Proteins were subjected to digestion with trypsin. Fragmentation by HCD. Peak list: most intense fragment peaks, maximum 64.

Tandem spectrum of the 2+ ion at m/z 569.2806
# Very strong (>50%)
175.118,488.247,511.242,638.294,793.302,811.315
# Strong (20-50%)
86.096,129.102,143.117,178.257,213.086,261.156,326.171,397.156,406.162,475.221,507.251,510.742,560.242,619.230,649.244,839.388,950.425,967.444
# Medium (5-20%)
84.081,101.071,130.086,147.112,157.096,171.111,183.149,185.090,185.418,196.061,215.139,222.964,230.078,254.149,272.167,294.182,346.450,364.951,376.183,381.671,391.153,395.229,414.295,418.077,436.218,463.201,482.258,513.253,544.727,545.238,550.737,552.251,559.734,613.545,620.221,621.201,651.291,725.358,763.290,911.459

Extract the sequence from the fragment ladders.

Precursor: m/z 569.2806; charge: 2+; neutral mass: 1136.547 Da.

Start at 19.018 (water plus a proton) and follow the y series from the C-terminus:
y1 147.112: +128.094 = K
y2 294.182: +147.070 = F
y3 395.229: +101.047 = T
y4 482.258: +87.029 = S
y6 725.358: +243.100 = a gap that fits D + Q, or E + N, or G + W (order open)
y7 839.388: +114.030 = N
y8 967.444: +128.056 = Q
Last y -> MH+ (whole peptide): 170.11 = a gap that fits A + V, or G + L/I (order open)

What the steps support is [170.11]QN[243.100]STFK; they leave the rest open.

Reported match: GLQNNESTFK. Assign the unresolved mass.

GL weighs 170.106, for the gap of 170.11.
NE weighs 243.086, for the gap of 243.100.
Peptide mass: 1136.546 Da (calculated).

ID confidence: confident
Peak annotations:
m/z 84.081: imm(K-NH3)
m/z 86.096: imm(L/I)
m/z 101.071: imm(Q)
m/z 129.102: y1-H2O
m/z 130.086: y1-NH3
m/z 143.117: a2
m/z 147.112: y1
m/z 171.111: b2
m/z 294.182: y2
m/z 395.229: y3
m/z 475.221: y8-H2O(2+)
m/z 482.258: y4
m/z 638.294: b6-H2O
m/z 725.358: y6
m/z 839.388: y7
m/z 950.425: y8-NH3
m/z 967.444: y8